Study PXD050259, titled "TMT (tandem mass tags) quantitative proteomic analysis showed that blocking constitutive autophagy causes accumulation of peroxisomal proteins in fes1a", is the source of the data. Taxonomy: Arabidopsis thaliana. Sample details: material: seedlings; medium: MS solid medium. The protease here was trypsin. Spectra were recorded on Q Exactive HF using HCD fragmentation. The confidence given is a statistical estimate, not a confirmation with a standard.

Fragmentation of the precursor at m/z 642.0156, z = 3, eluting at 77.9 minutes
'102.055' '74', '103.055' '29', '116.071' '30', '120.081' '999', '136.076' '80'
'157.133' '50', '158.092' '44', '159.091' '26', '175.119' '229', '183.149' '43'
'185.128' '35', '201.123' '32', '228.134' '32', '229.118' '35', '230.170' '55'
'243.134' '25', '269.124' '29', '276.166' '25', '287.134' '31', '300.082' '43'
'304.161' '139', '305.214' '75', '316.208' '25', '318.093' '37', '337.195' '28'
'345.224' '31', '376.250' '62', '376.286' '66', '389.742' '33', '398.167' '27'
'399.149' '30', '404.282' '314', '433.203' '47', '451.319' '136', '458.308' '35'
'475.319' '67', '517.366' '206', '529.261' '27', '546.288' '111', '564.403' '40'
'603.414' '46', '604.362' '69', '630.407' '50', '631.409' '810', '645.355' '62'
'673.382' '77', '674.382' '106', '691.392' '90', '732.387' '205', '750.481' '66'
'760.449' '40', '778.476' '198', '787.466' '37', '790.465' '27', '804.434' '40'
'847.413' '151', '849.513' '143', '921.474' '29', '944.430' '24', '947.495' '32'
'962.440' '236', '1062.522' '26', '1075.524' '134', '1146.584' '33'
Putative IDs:
#1 [+304.2071]-VLNFAIDDSVLEER, 0.99
Molecular formula: C79[13C]7H139N19[15N]2O28; Matched intensity: 76%; Order taken from the database: none
Fragment matches: 102.055 = imm. E; 120.081 = imm. F; 157.133 = internal AI-CO; 158.092 = y1-NH3; 175.119 = y1; 185.128 = internal AI; 201.123 = internal ID-CO; 228.134 = internal LN; 229.118 = internal ID; 243.134 = internal LE; 287.134 = y2-NH3; 300.082 = internal DDS-H2O; 304.161 = y2; 305.214 = tag ion; 318.093 = internal DDS; 376.286 = a1; 404.282 = b1; 433.203 = y3; 517.366 = b2; 529.261 = y4-NH3; 546.288 = y4; 603.414 = a3; 631.409 = b3; 645.355 = y5; 732.387 = y6; 750.481 = a4; 778.476 = b4; 847.413 = y7; 849.513 = b5; 944.430 = y8-H2O; 962.440 = y8; 1075.524 = y9